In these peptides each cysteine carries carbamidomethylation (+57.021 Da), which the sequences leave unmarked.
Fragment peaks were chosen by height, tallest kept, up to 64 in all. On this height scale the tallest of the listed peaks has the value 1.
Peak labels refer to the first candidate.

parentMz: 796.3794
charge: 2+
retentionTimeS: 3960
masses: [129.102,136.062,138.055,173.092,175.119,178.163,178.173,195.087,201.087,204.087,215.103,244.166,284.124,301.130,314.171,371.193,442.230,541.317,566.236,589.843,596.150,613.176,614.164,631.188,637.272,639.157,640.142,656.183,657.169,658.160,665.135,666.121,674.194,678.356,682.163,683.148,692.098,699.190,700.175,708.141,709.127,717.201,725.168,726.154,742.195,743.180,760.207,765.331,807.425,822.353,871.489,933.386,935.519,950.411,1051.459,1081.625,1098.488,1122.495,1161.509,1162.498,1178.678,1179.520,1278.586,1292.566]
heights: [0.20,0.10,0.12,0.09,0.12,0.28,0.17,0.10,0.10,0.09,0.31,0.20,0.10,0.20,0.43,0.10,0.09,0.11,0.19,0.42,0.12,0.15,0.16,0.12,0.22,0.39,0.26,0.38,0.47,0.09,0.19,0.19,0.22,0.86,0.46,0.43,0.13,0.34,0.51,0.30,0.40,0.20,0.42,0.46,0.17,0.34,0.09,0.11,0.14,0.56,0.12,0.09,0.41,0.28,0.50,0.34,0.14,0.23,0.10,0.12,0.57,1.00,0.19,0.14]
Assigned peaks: 175.119 [y1], 215.103 [b2], 314.171 [b3], 371.193 [internal-DVVG], 566.236 [y5], 637.272 [y6], 765.331 [y7], 822.353 [y8], 933.386 [y9-17], 950.411 [y9], 1051.459 [y10], 1122.495 [y11], 1161.509 [y12-18], 1162.498 [y12-17], 1179.520 [y12], 1278.586 [y13]
Leading candidate: VDVVGATQGQAGSCSR (99%)
Modified residues: only the fixed ones; Formula: C62H106N22O25S; Mass error: +1.4 ppm; Matched intensity: 27%; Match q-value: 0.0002; Protein: Eukaryotic translation initiation factor 4B (Eif4b, Q8BGD9); Order not shown by the fragments: V1-D2, G12-S15

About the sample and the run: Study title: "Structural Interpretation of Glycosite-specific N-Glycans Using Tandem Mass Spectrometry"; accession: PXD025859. Experimental condition: organism: Mus musculus; material: brain; treatment: untreated; extract: C18 desalting, MAX then HILIC glycopeptide enrichment. Proteolysis: trypsin. MS/MS on Orbitrap Fusion Lumos, fragmentation by HCD.